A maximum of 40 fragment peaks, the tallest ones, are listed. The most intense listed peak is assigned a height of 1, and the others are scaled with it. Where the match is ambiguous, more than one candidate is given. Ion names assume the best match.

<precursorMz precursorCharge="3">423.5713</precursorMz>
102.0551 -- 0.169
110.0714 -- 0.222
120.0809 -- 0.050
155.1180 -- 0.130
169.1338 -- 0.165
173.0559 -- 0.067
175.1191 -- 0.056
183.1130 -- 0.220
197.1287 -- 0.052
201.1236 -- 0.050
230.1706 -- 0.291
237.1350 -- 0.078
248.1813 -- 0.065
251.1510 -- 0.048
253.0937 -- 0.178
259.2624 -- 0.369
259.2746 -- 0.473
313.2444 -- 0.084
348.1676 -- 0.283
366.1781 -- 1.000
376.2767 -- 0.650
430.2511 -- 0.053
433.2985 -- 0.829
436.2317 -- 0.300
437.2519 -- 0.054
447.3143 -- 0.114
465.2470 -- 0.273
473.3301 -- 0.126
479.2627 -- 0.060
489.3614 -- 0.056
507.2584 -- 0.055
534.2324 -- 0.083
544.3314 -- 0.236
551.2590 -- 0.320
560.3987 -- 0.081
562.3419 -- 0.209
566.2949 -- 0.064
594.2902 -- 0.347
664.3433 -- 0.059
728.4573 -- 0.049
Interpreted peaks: 376.2767 is y_1 +K[TMT6plex], 433.2985 is y_2 +G, 562.3419 is y_3 +E, 366.1781 is b_3 +DLH, 465.2470 is b_4 +V, 594.2902 is b_5 +E, 544.3314 is y_3-18, 348.1676 is b_3-18, 201.1236 is a_2, 437.2519 is a_4, 566.2949 is a_5, 237.1350 is HV internal, 251.1510 is LH internal, 479.2627 is LHVE internal, 102.0551 is imm E, 110.0714 is imm H, 230.1706 is cleaved tag
ID: DLHVEIEGK[TMT6plex] (confidence 99%)
Chemical formula: C53[13C]4H94N13[15N]O18
Calculated mass: 1267.6975 Da
Precursor mass error: -4.3 ppm
Share of listed intensity explained: 60%
Backbone bonds with an ion: 6 of 8
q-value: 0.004
Organism: Bacillus subtilis
Observed mass: 1267.692 Da
Order not fixed by the main ion series: D1-H3

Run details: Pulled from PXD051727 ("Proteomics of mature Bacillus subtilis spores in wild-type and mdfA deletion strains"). The sample was obtained from Bacillus subtilis PY79. Proteins were cut into peptides with trypsin. Acquisition was done on Orbitrap Fusion.